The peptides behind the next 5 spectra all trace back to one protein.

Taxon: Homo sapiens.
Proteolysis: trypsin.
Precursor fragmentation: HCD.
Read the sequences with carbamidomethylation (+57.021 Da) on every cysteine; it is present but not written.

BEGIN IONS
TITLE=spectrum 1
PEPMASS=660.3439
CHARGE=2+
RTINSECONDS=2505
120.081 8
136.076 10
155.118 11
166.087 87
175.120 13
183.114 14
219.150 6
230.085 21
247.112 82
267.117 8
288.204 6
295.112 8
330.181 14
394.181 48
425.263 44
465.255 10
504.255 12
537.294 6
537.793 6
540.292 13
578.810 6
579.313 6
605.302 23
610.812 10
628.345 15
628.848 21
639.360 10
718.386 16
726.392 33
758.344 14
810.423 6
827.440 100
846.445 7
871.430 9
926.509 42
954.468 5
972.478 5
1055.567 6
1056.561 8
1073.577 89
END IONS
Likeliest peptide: VM[+15.9949]FVTSVDHLR (almost certain)
Peak identities: 175.12 is y1 | 288.20 is y2 | 425.26 is y3 | 540.29 is y4 | 639.36 is y5 | 726.39 is y6 | 827.44 is y7 | 926.51 is y8 | 1073.58 is y9 | 537.29 is y9²⁺ | 610.81 is y10²⁺ | 247.11 is b2 | 394.18 is b3 | 1055.57 is y9-H2O | 578.81 is y10-CH4SO²⁺ | 183.11 is b2-CH4SO | 330.18 is b3-CH4SO | 628.35 is precursor-CH4SO²⁺ | 267.12 is internal-M[+15.9949]F-CO | 295.11 is internal-M[+15.9949]F | 120.08 is imm. F | 537.79 is y9²⁺ isotope | 579.31 is y10-CH4SO²⁺ isotope | 628.85 is precursor-CH4SO²⁺ isotope

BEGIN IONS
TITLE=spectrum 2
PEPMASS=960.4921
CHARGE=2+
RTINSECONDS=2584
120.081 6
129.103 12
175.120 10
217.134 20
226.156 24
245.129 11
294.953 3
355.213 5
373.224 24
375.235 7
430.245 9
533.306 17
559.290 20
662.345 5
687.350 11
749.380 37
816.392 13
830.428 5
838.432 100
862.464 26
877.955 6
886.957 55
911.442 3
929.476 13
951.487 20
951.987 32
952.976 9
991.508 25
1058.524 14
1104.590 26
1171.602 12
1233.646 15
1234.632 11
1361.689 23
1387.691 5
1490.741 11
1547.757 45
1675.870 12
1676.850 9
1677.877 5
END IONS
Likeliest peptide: FPKGEQELEISESASLR (almost certain)
Peak identities: 175.12 is y1 | 375.24 is y3 | 533.31 is y5 | 662.35 is y6 | 749.38 is y7 | 862.46 is y8 | 991.51 is y9 | 1104.59 is y10 | 1233.65 is y11 | 1361.69 is y12 | 1490.74 is y13 | 1547.76 is y14 | 1675.87 is y15 | 838.43 is y15²⁺ | 886.96 is y16²⁺ | 245.13 is b2 | 373.22 is b3 | 430.25 is b4 | 559.29 is b5 | 687.35 is b6 | 816.39 is b7 | 929.48 is b8 | 1058.52 is b9 | 1171.60 is b10 | 1387.69 is b12 | 877.96 is y16-H2O²⁺ | 355.21 is b3-H2O | 217.13 is a2 | 951.49 is precursor-H2O²⁺ | 951.99 is precursor-NH3²⁺ | 226.16 is internal-PK | 120.08 is imm. F

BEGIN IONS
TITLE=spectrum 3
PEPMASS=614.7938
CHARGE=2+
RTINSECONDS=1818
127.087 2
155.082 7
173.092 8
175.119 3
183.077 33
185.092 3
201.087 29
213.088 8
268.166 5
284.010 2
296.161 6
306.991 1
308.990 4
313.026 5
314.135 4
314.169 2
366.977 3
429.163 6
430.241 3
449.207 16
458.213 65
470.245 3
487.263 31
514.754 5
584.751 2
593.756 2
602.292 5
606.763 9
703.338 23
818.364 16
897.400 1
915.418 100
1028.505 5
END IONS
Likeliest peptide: [+42.0106]-SAIPDTDGPSAR (almost certain)
Peak identities: 175.12 is y1 | 430.24 is y4 | 487.26 is y5 | 602.29 is y6 | 703.34 is y7 | 818.36 is y8 | 915.42 is y9 | 458.21 is y9²⁺ | 1028.51 is y10 | 514.75 is y10²⁺ | 201.09 is b2 | 314.17 is b3 | 897.40 is y9-H2O | 449.21 is y9-H2O²⁺ | 183.08 is b2-H2O | 296.16 is b3-H2O | 173.09 is a2 | 127.09 is internal-GP-CO | 155.08 is internal-GP | 185.09 is internal-PS | 213.09 is internal-PD | 314.14 is internal-PDT | 429.16 is internal-PDTD

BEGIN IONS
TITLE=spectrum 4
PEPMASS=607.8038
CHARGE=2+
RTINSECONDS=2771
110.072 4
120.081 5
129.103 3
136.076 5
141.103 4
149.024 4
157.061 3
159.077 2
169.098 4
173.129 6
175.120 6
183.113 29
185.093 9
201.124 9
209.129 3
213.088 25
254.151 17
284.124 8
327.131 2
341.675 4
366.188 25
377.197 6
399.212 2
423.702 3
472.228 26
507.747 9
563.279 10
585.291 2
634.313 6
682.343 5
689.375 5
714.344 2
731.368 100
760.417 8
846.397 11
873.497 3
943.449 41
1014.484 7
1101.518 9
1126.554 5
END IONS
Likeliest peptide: LSAPDPAWMAR (almost certain)
Peak identities: 175.12 is y1 | 377.20 is y3 | 563.28 is y4 | 634.31 is y5 | 731.37 is y6 | 366.19 is y6²⁺ | 846.40 is y7 | 423.70 is y7²⁺ | 943.45 is y8 | 472.23 is y8²⁺ | 1014.48 is y9 | 507.75 is y9²⁺ | 1101.52 is y10 | 201.12 is b2 | 714.34 is y6-NH3 | 183.11 is b2-H2O | 254.15 is b3-H2O | 173.13 is a2 | 141.10 is internal-AP-CO | 159.08 is internal-SA | 169.10 is internal-AP | 185.09 is internal-PD-CO | 213.09 is internal-PD | 284.12 is internal-APD

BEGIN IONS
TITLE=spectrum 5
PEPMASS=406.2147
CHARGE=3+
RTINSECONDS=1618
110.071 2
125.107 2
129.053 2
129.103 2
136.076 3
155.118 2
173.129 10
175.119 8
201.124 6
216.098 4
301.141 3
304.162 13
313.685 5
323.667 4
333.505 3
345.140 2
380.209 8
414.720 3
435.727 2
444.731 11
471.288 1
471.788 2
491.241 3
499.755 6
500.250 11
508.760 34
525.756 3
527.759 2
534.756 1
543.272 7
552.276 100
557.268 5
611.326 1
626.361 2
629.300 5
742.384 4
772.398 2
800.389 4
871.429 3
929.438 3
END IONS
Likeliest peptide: LSQELGREER (almost certain)
Peak identities: 175.12 is y1 | 304.16 is y2 | 323.67 is y5²⁺ | 380.21 is y6²⁺ | 444.73 is y7²⁺ | 508.76 is y8²⁺ | 552.28 is y9²⁺ | 201.12 is b2 | 629.30 is y5-NH3 | 742.38 is y6-NH3 | 871.43 is y7-NH3 | 435.73 is y7-H2O²⁺ | 499.76 is y8-H2O²⁺ | 500.25 is y8-NH3²⁺ | 543.27 is y9-H2O²⁺ | 173.13 is a2 | 216.10 is internal-SQ | 345.14 is internal-SQE

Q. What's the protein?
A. Protocadherin-12 (PCDH12, Q9NPG4).

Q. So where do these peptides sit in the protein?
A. LSQELGREER (49-58), FPKGEQELEISESASLR (135-151), VMFVTSVDHLR (693-703), SAIPDTDGPSAR (994-1005), LSAPDPAWMAR (1050-1060).

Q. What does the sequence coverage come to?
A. 61/1184 residues (5%).